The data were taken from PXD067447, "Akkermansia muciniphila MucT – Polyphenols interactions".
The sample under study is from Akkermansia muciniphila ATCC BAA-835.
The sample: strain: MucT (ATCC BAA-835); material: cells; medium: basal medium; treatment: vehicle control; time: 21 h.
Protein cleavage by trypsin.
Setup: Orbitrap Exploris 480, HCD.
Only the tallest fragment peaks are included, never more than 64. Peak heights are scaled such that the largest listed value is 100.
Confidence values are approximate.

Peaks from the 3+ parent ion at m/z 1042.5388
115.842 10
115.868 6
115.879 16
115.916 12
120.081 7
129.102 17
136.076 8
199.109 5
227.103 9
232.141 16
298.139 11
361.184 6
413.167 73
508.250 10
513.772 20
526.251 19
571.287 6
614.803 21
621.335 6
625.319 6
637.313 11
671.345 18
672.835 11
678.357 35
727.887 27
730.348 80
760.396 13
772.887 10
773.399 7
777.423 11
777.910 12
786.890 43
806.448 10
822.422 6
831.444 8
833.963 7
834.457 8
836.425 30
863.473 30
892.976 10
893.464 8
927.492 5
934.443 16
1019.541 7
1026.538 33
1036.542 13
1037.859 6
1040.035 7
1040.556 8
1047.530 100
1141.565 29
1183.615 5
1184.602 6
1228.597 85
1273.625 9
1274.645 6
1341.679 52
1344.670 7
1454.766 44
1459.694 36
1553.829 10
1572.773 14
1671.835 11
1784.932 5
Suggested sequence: FLERVDACLPEADLVLLSDYGKGLFEGR - 99%
Modifications: none
From protein: Bifunctional protein HldE (hldE, B2UNE1)
Species: Akkermansia muciniphila
Observed mass: 3124.595 Da
Peak identities: b9 1047.530; y11 1228.597; b13^2 730.348; internal PEAD 413.167; y12 1341.679; y13 1454.766; b14^2 786.890; b13 1459.694; y6 678.357; y9 1026.538; y8 863.473; b15^2 836.425; y10 1141.565; y13^2 727.887; y11^2 614.803; y9^2 513.772; internal PEADL 526.251; y12^2 671.345; b8 934.443; y2 232.141; b14 1572.773; b6 760.396; prec-H2O^3 1036.542; b15 1671.835; y14^2 777.423; b11^2 637.313; internal PEA 298.139; b12^2 672.835; y14 1553.829; y4 508.250; y7 806.448; b11 1273.625; internal PE 227.103; b7 831.444; imm. Y 136.076; b12 1344.670; imm. F 120.081; y19^2 1040.035; a9 1019.541; y15^2 833.963; y5 621.335; internal PEADLV 625.319; y3 361.184; y10^2 571.287; y22^2 1183.615; b16 1784.932; internal PE-CO 199.109